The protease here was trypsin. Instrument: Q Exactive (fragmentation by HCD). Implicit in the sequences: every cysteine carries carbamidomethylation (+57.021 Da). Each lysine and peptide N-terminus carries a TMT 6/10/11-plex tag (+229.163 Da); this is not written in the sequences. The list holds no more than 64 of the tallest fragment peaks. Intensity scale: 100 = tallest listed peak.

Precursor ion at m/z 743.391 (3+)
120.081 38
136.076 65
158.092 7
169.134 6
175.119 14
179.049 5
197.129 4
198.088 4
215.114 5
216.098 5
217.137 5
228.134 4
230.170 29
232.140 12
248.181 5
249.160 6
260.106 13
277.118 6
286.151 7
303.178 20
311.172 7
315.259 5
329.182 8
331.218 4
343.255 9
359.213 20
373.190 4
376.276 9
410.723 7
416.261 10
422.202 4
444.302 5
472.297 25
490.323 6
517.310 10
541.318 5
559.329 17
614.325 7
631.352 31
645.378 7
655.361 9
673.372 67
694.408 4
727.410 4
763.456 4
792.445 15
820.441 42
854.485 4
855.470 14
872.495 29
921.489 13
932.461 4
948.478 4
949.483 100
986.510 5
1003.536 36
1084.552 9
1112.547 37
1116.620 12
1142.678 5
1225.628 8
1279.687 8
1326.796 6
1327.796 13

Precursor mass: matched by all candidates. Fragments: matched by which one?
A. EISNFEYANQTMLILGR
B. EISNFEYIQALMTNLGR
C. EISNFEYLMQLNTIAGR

It's C: EISNFEYLMQLNTIAGR. The b and y ion matches total 11 for A, 13 for B and 18 for C.

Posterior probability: 0.99
Assigned peaks: 120.08 [F immonium] | 136.08 [Y immonium] | 158.09 [y1-17] | 175.12 [y1] | 198.09 [internal NT-18] | 215.11 [y2-17] | 216.10 [internal NT] | 228.13 [internal LN] | 230.17 [cleaved tag] | 232.14 [y2] | 260.11 [internal MQ] | 277.12 [internal FE] | 286.15 [y3-17] | 303.18 [y3] | 311.17 [internal LNT-18] | 329.18 [internal LNT] | 331.22 [a1] | 359.21 [b1] | 373.19 [internal LMQ] | 416.26 [y4] | 444.30 [a2] | 472.30 [b2] | 517.31 [y5] | 541.32 [b3-18] | 559.33 [b3] | 614.33 [y6-17] | 631.35 [y6] | 645.38 [a4] | 655.36 [b4-18] | 673.37 [b4] | 727.41 [y7-17] | 792.45 [a5] | 820.44 [b5] | 854.49 [y8-18] | 855.47 [y8-17] | 872.50 [y8] | 921.49 [a6] | 932.46 [b6-17] | 949.48 [b6] | 986.51 [y9-17] | 1003.54 [y9] | 1084.55 [a7] | 1112.55 [b7] | 1116.62 [y10] | 1225.63 [b8] | 1279.69 [y11]